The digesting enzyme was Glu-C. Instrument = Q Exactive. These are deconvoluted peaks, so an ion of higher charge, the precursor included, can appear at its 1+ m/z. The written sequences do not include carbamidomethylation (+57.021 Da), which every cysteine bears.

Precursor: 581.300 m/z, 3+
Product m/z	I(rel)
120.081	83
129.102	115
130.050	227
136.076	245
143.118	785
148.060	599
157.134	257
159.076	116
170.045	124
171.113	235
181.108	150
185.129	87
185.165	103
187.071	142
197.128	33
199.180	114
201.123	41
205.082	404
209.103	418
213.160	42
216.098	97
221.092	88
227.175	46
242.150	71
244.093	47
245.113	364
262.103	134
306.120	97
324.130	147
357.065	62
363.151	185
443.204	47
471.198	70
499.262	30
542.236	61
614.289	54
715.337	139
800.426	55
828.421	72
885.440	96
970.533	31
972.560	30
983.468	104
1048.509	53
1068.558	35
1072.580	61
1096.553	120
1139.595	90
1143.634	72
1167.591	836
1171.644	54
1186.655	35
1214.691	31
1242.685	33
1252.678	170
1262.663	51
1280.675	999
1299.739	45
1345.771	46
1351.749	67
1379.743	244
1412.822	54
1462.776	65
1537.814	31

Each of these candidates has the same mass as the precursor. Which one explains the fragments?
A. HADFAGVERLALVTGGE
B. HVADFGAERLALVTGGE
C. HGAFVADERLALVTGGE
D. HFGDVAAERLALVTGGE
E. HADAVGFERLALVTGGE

The answer is A. b and y ions with a match: 15 for A, 10 for B, 10 for C, 11 for D and 12 for E.

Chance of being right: 99%
What each peak is: 148.060 (y1); 205.082 (y2); 262.103 (y3); 363.151 (y4); 1143.634 (y11); 209.103 (b2); 324.130 (b3); 471.198 (b4); 542.236 (b5); 983.468 (b9); 1096.553 (b10); 1167.591 (b11); 1280.675 (b12); 1379.743 (b13); 1537.814 (b15); 130.050 (y1-H2O); 187.071 (y2-H2O); 244.093 (y3-H2O); 306.120 (b3-H2O); 1262.663 (b12-H2O); 1462.776 (b14-H2O); 181.108 (a2); 443.204 (a4); 1068.558 (a10); 1139.595 (a11); 1252.678 (a12); 1351.749 (a13); 157.134 (internal-LA-CO); 159.076 (internal-TG); 185.129 (internal-LA); 185.165 (internal-LV-CO); 201.123 (internal-VT); 213.160 (internal-LV); 216.098 (internal-TGG); 120.081 (imm F)